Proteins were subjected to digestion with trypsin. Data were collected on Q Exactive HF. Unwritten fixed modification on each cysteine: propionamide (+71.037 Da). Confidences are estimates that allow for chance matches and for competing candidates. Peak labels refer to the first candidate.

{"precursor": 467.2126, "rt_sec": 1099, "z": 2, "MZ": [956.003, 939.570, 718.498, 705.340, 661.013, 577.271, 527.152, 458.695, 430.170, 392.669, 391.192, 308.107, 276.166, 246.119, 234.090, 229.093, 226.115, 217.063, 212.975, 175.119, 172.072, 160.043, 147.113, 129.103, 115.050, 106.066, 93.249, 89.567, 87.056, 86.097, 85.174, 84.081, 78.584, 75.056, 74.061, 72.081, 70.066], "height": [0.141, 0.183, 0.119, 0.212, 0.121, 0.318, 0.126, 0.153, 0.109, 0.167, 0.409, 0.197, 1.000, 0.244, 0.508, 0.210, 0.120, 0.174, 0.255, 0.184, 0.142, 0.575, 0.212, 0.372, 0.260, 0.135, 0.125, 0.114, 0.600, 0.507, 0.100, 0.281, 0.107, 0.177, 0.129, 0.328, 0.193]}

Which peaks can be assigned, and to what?
74.061: imm(T)
87.056: a(2)
115.050: b(2)
175.119: y(1)
229.093: b(3)
276.166: y(2)
391.192: y(3)
430.170: internal QWD
458.695: precursor-NH3++
577.271: y(4)
705.340: y(5)

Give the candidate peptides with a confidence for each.
#1 GGNQWDTR (prob. 0.99)